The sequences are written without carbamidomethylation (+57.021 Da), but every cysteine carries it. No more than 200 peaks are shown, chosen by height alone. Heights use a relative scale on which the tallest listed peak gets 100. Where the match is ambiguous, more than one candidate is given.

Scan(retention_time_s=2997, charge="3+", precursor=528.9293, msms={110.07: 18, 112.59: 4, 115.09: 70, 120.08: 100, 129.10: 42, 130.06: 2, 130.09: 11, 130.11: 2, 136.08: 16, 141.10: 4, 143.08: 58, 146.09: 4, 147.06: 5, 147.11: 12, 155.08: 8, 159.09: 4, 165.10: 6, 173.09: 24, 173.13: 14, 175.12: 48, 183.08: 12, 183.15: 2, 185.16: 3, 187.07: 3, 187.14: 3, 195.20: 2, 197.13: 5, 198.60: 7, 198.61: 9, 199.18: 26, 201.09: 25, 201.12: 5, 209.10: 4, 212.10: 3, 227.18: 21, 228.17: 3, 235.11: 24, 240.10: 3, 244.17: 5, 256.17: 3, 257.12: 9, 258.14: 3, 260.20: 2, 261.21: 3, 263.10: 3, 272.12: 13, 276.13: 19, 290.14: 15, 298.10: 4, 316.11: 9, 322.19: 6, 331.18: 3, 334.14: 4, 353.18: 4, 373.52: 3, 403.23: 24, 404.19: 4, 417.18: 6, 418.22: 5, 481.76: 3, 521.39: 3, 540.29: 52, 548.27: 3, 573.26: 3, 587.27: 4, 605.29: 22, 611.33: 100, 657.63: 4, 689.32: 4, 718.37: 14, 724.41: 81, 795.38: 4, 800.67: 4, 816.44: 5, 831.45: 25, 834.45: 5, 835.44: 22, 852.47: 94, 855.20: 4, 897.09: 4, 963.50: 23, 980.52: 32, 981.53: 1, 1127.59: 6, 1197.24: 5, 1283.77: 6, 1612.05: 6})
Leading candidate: AAEADFQQLAHLDR
Est. probability: 99%
Modifications: none; Formula: C68H105N21O23; Monoisotopic mass: 1583.7692 Da; Error: -2.0 ppm; Explained intensity: 71%; Cleavages seen: 11 of 13; From protein: Spectrin alpha chain (A0A5K4F8H0); Protein's organism: Schistosoma mansoni; Order not shown by the fragments: A4-D5
Fragment matches: y1 175.12, y2 290.14, y3 403.23, y4 540.29, y5 611.33, y6 724.41, y7 852.47, y8 980.52, y9 1127.59, b2 143.08, b3 272.12, y7-H2O 834.45, y7-NH3 835.44, y7-NH3²⁺ 418.22, y8-NH3 963.50, y8-H2O²⁺ 481.76, a2 115.09, internal AE-CO 173.09, internal AE-H2O 183.08, internal AD 187.07, internal AE 201.09, internal AH 209.10, internal DF-CO 235.11, internal QQ 257.12, internal DF 263.10, internal FQ 276.13, internal EAD-H2O 298.10, internal EAD 316.11, internal LAH 322.19, internal ADF 334.14, internal FQQ 404.19, imm. H 110.07, imm. F 120.08, y8 isotope 981.53

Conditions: In terms of species, the sample is from Schistosoma mansoni. The sample: material: esophageal fragment of adult worm; time: adult, 45 days after mouse infection. The proteins were cleaved with trypsin. The peptides were measured on Q Exactive HF.